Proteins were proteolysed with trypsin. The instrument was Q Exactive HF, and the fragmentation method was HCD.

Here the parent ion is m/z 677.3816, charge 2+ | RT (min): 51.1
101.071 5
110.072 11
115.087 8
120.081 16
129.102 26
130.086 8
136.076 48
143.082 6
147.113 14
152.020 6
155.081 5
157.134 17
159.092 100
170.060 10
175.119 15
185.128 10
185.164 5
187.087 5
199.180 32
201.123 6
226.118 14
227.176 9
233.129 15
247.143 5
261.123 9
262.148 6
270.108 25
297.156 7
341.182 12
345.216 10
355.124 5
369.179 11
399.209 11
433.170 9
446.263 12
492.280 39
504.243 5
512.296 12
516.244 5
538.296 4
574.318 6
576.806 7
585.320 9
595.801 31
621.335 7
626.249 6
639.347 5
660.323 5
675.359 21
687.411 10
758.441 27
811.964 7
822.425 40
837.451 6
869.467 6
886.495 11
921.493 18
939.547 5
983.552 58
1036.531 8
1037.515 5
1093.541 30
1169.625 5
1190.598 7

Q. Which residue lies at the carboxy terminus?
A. That is lysine (K).

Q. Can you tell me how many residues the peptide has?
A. The peptide is 12 residues long.

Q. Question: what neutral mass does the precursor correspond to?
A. 1352.749 Da, i.e. (m/z − 1.00728) × 2.

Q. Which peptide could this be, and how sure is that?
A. AIWPQALQTPTK - 99%

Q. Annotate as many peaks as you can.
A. {"147.113": "y1+", "345.216": "y3+", "446.263": "y4+", "574.318": "y5+", "687.411": "y6+", "758.441": "y7+", "886.495": "y8+", "983.552": "y9+", "492.280": "y9++", "1169.625": "y10+", "585.320": "y10++", "185.128": "b2+", "129.102": "y1-H2O+", "130.086": "y1-NH3+", "869.467": "y8-NH3+", "576.806": "y10-NH3++", "157.134": "a2+", "297.156": "internal PQA", "538.296": "internal PQALQ", "639.347": "internal PQALQT", "101.071": "immonium Q", "159.092": "immonium W"}

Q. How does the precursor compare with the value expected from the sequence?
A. Error in ppm: +2.5 (calculated m/z 677.3799).

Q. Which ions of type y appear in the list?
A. y1, y3, y4, y5, y6, y7, y8, y9 and y10.